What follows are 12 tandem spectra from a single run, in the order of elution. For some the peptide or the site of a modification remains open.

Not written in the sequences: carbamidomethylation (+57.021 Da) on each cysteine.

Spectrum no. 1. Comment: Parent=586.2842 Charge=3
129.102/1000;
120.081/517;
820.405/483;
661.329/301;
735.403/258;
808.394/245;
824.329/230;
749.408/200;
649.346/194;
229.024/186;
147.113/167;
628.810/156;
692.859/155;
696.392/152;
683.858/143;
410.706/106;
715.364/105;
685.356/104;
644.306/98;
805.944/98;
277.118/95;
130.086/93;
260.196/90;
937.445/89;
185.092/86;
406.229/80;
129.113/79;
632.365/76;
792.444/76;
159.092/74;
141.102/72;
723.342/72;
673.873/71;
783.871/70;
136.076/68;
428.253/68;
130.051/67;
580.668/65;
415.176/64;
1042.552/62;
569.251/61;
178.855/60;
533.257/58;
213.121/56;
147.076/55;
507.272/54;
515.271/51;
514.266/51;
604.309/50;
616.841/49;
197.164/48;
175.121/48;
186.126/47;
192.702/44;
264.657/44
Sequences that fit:
* KFEAGQFEPSETTAKS: highly likely
Peak identities: 120.08 -> Imm-F, 406.23 -> y4+, 410.71 -> y8++, 507.27 -> y5+, 515.27 -> b5-H2O+, 644.31 -> b6-NH3+, 661.33 -> b6+, 723.34 -> y7+, 808.39 -> b7+, 820.41 -> y8+, 937.45 -> b8+

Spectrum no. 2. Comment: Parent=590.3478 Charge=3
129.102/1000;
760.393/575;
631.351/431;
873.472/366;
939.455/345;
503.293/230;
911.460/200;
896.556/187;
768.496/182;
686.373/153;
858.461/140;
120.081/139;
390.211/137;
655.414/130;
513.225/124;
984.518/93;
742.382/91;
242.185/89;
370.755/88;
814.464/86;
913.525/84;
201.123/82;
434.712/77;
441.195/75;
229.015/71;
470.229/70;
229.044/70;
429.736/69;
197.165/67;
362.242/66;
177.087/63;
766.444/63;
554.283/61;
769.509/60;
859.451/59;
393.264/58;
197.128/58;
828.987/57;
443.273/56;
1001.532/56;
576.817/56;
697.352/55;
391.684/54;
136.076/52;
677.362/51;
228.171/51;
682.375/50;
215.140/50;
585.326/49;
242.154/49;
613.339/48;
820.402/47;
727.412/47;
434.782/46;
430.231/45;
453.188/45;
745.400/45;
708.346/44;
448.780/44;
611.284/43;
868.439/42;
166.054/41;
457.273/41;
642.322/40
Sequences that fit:
* KVKLADIQIEQLNRT: almost certain
Peak identities: 228.17 -> b2+, 390.21 -> y3+, 448.78 -> b8++, 503.29 -> y4+, 613.34 -> y5-H2O+, 631.35 -> y5+, 655.41 -> b6+, 742.38 -> y6-H2O+, 760.39 -> y6+, 768.50 -> b7+, 873.47 -> y7+, 896.56 -> b8+, 984.52 -> y8-NH3+, 1001.53 -> y8+

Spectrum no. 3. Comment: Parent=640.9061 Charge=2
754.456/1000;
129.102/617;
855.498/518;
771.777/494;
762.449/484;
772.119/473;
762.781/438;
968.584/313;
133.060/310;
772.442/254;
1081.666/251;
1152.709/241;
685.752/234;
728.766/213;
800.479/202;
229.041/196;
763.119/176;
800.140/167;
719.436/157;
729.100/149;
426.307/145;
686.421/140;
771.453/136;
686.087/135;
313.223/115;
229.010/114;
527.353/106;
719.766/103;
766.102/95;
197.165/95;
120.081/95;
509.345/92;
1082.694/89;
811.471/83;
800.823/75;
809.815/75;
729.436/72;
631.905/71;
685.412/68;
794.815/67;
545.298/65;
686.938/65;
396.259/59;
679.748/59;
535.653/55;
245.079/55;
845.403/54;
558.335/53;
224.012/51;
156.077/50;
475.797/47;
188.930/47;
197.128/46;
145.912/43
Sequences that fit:
* KALLTPVAIAAGR: almost certain
Peak identities: 313.22 -> b3+, 426.31 -> b4+, 475.80 -> y10-H2O++, 509.35 -> b5-H2O+, 527.35 -> b5+, 558.34 -> y6+, 631.91 -> precursor-H2O++, 754.46 -> y8+, 855.50 -> y9+, 968.58 -> y10+, 1081.67 -> y11+, 1152.71 -> y12+

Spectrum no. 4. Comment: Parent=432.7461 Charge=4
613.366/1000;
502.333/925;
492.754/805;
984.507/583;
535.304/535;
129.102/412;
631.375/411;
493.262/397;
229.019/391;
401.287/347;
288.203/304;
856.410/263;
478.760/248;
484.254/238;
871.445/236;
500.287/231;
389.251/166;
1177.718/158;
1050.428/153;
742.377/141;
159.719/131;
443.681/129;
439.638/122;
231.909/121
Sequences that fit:
* KVEREIDGGLETLRL: highly likely
Peak identities: 288.20 -> y2+, 401.29 -> y3+, 492.75 -> b9++, 502.33 -> y4+, 613.37 -> y5-H2O+, 631.38 -> y5+, 984.51 -> b9+

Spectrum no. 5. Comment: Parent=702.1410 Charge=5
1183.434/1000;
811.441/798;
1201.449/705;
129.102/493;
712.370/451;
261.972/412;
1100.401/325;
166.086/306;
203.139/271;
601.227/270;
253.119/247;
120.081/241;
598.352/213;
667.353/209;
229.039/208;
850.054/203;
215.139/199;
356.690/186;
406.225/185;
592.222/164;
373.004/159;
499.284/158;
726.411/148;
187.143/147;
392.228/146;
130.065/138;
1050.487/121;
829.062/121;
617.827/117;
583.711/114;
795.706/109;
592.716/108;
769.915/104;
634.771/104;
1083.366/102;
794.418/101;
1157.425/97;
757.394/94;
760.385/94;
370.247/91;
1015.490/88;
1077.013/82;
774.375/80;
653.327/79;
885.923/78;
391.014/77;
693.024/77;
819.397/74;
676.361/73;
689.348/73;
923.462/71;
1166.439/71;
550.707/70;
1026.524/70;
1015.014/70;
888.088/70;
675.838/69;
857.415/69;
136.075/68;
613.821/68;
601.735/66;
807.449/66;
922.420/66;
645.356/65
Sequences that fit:
* KGLAEVQQDGEAEEGATSDGEKKREGVTPWASF: highly likely
Peak identities: 120.08 -> Imm-F, 166.09 -> y1+, 253.12 -> y2+, 370.25 -> b4+, 499.28 -> b5+, 598.35 -> b6+, 726.41 -> b7+, 857.42 -> b17++, 1026.52 -> b10+

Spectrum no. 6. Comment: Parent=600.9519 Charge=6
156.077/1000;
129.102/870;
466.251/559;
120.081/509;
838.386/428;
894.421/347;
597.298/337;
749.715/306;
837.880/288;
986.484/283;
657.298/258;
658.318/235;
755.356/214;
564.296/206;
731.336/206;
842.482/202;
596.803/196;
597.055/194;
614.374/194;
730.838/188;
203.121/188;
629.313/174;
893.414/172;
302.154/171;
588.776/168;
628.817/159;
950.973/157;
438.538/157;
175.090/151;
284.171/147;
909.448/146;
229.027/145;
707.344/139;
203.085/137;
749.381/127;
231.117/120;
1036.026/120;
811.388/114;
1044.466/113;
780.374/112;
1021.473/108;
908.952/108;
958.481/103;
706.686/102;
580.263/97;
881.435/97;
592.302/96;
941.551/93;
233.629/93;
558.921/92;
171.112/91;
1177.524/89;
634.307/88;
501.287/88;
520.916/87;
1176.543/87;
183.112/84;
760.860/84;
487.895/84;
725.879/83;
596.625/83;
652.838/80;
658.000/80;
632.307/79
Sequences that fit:
* KAYHEQLSVAEITNACFEPANQMVKCDPRHG: about even
Peak identities: 120.08 -> Imm-F, 183.11 -> b2-NH3+, 233.63 -> y4++, 466.25 -> y4+, 564.30 -> b10++, 628.82 -> b11++, 629.31 -> b11++ 13C, 755.36 -> y13++, 893.41 -> y15++
Probable co-eluting peptide: KAMVALIDVFHQYSGREGDKH/4 at m/z 601.06, with 156.08 -> y1+, 284.17 -> y2+, 501.29 -> b5+, 614.37 -> b6+, 842.48 -> b8+, 941.55 -> b9+, 1176.54 -> y10+

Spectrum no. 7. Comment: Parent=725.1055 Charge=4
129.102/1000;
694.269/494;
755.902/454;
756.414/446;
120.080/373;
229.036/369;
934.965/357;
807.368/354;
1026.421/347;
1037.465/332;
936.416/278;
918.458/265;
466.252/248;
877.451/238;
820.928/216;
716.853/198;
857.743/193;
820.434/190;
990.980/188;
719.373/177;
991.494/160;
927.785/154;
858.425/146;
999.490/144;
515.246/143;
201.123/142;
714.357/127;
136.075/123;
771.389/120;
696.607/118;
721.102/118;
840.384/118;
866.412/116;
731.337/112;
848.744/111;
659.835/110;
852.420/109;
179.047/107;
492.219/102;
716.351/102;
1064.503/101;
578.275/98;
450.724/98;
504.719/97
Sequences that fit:
* KRLDEEEEDNEGGEWERVRGGVPLV: highly likely
Peak identities: 450.72 -> b7++, 515.25 -> b8++, 755.90 -> y14++, 771.39 -> b6+, 820.43 -> y15++, 820.93 -> y15++ 13C, 877.45 -> y16++, 934.97 -> y17++, 990.98 -> y18-NH3++, 999.49 -> y18++

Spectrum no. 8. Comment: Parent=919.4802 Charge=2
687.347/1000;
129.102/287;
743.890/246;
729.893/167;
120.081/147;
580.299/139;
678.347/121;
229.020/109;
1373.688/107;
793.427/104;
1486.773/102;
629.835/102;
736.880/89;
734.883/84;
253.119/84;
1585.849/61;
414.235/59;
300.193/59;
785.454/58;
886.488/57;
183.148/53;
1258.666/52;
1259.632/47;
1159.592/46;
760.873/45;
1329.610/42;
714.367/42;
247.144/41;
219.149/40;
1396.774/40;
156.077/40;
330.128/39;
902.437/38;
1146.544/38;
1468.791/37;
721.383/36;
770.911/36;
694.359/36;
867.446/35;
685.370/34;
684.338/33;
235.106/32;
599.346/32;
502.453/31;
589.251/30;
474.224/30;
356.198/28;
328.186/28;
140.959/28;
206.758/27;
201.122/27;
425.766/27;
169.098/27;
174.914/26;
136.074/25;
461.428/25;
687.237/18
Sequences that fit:
* KVADGKSVTGTDVDIVFS: almost certain
Peak identities: 120.08 -> Imm-F, 201.12 -> internal-VT, 219.15 -> internal-VF-CO, 235.11 -> y2-H2O+, 247.14 -> internal-VF, 253.12 -> y2+, 328.19 -> internal-VDI, 330.13 -> internal-DVD, 414.24 -> b4+, 580.30 -> y5+, 599.35 -> b6+, 629.84 -> b13++, 678.35 -> b14-H2O++, 687.35 -> b14++, 734.88 -> b15-H2O++, 743.89 -> b15++, 785.45 -> b8+, 793.43 -> b16++, 886.49 -> b9+, 1159.59 -> b12+, 1258.67 -> b13+, 1373.69 -> b14+, 1486.77 -> b15+, 1585.85 -> b16+

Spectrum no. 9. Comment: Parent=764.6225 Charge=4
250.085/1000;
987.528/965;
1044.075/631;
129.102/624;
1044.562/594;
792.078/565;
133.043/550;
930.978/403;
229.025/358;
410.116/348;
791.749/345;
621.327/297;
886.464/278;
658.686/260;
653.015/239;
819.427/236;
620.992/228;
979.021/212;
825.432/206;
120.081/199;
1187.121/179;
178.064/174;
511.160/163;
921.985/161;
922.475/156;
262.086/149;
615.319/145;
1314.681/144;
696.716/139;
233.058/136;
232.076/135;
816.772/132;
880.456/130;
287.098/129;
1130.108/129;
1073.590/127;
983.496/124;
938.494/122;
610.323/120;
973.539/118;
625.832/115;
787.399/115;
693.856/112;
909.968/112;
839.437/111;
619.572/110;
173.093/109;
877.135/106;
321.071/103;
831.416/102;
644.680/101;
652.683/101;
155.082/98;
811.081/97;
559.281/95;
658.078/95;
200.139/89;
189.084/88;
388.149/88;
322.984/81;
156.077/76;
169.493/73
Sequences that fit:
* KALMDEVVKATSRGCITIIGGGDTATCCA: highly likely
Peak identities: 133.04 -> Imm-C(cam), 155.08 -> internal-AT-H2O, 173.09 -> internal-AT, 200.14 -> b2+, 232.08 -> y2-H2O+, 250.09 -> y2+, 262.09 -> internal-TC, 287.10 -> internal-GGGD, 321.07 -> internal-CC, 410.12 -> y3+, 511.16 -> y4+, 559.28 -> b5+, 620.99 -> b17+++, 621.33 -> b17+++ 13C, 658.69 -> b18+++, 787.40 -> b7+, 791.75 -> b23+++, 792.08 -> b23+++ 13C, 825.43 -> b24+++, 880.46 -> b16++, 886.46 -> b8+, 921.99 -> b17-H2O++, 922.48 -> b17-NH3++, 930.98 -> b17++, 979.02 -> b18-NH3++, 987.53 -> b18++, 1044.08 -> b19++, 1187.12 -> b23++, 1314.68 -> b26-H2O++

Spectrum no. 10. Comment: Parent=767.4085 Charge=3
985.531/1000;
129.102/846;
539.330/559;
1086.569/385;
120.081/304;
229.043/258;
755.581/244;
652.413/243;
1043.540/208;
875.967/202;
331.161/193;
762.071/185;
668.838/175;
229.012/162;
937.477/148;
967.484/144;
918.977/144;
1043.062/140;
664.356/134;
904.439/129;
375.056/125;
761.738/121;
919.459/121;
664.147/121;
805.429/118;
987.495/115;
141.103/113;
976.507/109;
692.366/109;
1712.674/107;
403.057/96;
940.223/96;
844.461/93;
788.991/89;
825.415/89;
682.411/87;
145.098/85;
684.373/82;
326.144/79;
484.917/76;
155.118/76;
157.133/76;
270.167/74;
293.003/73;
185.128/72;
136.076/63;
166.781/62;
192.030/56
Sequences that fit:
* KSDPIQEIRDLAEITTLDRS: highly likely
Peak identities: 331.16 -> b3+, 692.37 -> y6+, 761.74 -> precursor-NH3+++, 762.07 -> precursor-NH3+++ 13C, 805.43 -> y7+, 976.51 -> y17-H2O++, 985.53 -> y17++, 987.50 -> y9-H2O+, 1043.06 -> y18++, 1086.57 -> y19++

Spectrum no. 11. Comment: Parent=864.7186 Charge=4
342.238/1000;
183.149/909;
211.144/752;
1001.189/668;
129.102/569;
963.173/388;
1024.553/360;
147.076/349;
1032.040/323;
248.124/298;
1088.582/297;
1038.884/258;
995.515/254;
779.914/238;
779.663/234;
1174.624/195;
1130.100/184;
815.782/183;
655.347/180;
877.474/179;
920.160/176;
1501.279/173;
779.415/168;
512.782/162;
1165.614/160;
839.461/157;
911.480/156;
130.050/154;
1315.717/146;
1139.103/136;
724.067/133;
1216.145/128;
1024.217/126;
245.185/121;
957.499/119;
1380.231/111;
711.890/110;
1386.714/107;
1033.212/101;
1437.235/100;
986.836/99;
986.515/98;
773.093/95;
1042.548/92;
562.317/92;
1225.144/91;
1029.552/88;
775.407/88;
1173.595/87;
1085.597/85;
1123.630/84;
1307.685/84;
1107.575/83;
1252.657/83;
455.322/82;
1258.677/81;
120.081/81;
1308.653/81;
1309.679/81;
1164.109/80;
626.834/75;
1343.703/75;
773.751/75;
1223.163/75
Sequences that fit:
* KTSATWLALSRIAGLCNRAVFQANQENLPIL: highly likely
Peak identities: 120.08 -> Imm-F, 245.19 -> y2+, 342.24 -> y3+, 455.32 -> y4+, 724.07 -> b20+++, 773.09 -> b21+++, 815.78 -> b22+++, 839.46 -> b23+++, 877.47 -> b24+++, 920.16 -> b25+++, 963.17 -> b26+++, 1001.19 -> b27+++, 1038.88 -> b28+++, 1042.55 -> b10-NH3+, 1085.60 -> b20++, 1223.16 -> b22++, 1258.68 -> b23++, 1315.72 -> b24++, 1501.28 -> b27++

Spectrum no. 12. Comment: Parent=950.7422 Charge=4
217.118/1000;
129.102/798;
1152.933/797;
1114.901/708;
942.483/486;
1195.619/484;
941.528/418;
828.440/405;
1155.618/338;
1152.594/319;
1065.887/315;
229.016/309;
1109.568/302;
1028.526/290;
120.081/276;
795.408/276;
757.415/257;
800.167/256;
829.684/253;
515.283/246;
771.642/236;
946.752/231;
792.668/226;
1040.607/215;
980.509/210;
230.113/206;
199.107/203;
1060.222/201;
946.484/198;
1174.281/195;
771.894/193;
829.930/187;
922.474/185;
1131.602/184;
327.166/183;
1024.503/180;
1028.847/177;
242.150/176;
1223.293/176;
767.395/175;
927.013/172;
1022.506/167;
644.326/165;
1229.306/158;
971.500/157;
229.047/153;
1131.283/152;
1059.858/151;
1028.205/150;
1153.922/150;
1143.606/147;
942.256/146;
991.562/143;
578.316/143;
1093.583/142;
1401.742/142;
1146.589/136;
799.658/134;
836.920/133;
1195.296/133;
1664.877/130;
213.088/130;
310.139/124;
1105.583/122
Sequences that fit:
* KSLADELALVDVLEDKLKGEMM[+15.9949]DLQHGSLFLQTP: about even
* KSLADELALVDVLEDKLKGEM[+15.9949]MDLQHGSLFLQTP: about even
The fragments leave the site open.
Peak identities, assuming the first: 120.08 -> Imm-F, 199.11 -> b2-NH3+, 217.12 -> y2+, 230.11 -> internal-QT, 242.15 -> internal-LQ, 327.17 -> y3-H2O+, 515.28 -> b5+, 578.32 -> b11++, 644.33 -> b6+, 757.42 -> b7+, 828.44 -> b8+, 927.01 -> b17++, 941.53 -> b9+, 946.48 -> precursor-NH3++++, 1022.51 -> y18-NH3++, 1028.21 -> b28+++, 1040.61 -> b10+, 1065.89 -> b29+++, 1109.57 -> y10-H2O+, 1114.90 -> b30+++, 1152.59 -> y20++, 1155.62 -> b11+, 1195.30 -> b32+++, 1195.62 -> y32+++

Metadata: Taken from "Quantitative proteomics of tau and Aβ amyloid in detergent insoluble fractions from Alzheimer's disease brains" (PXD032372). The sample under study is from Homo sapiens. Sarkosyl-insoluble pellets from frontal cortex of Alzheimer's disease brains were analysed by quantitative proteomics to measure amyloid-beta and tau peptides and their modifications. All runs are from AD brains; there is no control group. Recorded for this sample: material: frontal cortex; clinical group: Alzheimer's disease. Proteolysis was carried out with Lys-N. The mass spectrometer used was Orbitrap Eclipse, with HCD as the fragmentation method.